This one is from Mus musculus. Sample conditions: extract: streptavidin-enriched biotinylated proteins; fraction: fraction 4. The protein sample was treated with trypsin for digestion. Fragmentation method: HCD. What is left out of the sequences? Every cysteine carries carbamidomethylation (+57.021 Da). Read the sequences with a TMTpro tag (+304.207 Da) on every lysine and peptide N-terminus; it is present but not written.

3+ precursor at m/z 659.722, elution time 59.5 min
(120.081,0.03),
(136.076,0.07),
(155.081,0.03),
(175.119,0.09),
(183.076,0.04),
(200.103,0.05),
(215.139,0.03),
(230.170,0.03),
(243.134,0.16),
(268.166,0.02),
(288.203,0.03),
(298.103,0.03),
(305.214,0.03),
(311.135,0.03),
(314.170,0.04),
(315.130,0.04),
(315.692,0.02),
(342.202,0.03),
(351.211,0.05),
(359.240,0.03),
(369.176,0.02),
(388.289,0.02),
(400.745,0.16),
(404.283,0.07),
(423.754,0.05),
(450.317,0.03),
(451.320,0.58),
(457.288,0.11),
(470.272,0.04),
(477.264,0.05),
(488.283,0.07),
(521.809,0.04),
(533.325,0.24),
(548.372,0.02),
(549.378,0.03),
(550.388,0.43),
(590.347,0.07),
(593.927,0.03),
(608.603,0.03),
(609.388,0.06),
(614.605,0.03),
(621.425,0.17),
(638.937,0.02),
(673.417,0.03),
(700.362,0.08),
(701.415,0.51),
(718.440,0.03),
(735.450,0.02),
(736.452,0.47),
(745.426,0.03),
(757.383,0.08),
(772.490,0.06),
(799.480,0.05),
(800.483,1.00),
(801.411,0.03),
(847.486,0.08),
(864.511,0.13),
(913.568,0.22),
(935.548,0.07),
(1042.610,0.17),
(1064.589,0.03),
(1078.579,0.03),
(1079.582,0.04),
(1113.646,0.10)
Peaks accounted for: {"int(AQ)": 200.10, "int(IE-CO)": 215.14, "int(IE)": 243.13, "int(PAV)": 268.17, "whole tag": 305.21, "int(IEA)": 314.17, "int(AQN[Deamidated])": 315.13, "int(VIE)": 342.20, "b1": 404.28, "y1": 451.32, "b2": 533.33, "y2": 550.39, "y3": 621.43, "a4": 673.42, "b4": 701.42, "y4-H2O": 718.44, "y4": 736.45, "a5": 772.49, "b5": 800.48, "y5-NH3": 847.49, "y5": 864.51, "b6": 913.57, "y6": 935.55, "b7": 1042.61, "y7": 1064.59, "b8": 1113.65}
Best match: VEPAVIEAQN[Deamidated]AVK - 0.99
Share of listed intensity explained: 73% | Bond coverage: 11 of 12 | From protein: Cytoplasmic dynein 1 heavy chain 1 (Dync1h1, Q9JHU4)